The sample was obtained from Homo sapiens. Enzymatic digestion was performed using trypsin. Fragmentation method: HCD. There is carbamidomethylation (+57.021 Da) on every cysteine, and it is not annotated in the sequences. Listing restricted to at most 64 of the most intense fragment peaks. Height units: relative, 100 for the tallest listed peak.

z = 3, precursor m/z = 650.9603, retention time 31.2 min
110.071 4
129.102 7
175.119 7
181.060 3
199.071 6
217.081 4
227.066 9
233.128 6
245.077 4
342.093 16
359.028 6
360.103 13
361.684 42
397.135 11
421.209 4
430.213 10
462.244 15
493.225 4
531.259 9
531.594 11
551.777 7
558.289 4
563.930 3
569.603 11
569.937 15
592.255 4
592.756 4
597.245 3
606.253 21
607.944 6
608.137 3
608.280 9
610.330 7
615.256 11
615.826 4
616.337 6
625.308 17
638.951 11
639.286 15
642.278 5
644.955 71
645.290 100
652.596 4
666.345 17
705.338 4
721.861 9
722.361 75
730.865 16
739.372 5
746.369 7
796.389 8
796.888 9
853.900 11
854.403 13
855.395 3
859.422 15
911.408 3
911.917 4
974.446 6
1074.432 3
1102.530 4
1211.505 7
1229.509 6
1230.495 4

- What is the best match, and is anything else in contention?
  1) EDDMETKKDHPYTWR	very high, 99%

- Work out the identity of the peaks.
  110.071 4 imm H
129.102 7 ?
175.119 7 y1
181.060 3 ?
199.071 6 ?
217.081 4 a2
227.066 9 b2-H2O
233.128 6 ?
245.077 4 b2
342.093 16 b3-H2O
359.028 6 ?
360.103 13 b3
361.684 42 y5++
397.135 11 ?
421.209 4 y6-H2O++
430.213 10 y6++
462.244 15 y3
493.225 4 ?
531.259 9 y12+++
531.594 11 y12+++ iso1
551.777 7 y8++
558.289 4 ?
563.930 3 ?
569.603 11 y13+++
569.937 15 y13+++ iso1
592.255 4 ?
592.756 4 ?
597.245 3 ?
606.253 21 b10-H2O++
607.944 6 y14+++
608.137 3 ?
608.280 9 y4-NH3
610.330 7 ?
615.256 11 b10++
615.826 4 y9++
616.337 6 ?
625.308 17 y4
638.951 11 ?
639.286 15 ?
642.278 5 ?
644.955 71 p-H2O+++
645.290 100 p-NH3+++
652.596 4 ?
666.345 17 y10++
705.338 4 y5-NH3
721.861 9 y11-H2O++
722.361 75 y5
730.865 16 y11++
739.372 5 ?
746.369 7 ?
796.389 8 y12++
796.888 9 y12++ iso1
853.900 11 y13++
854.403 13 y13++ iso1
855.395 3 ?
859.422 15 y6
911.408 3 y14++
911.917 4 y14++ iso1
974.446 6 y7
1074.432 3 b9-H2O
1102.530 4 ?
1211.505 7 b10-H2O
1229.509 6 b10
1230.495 4 ?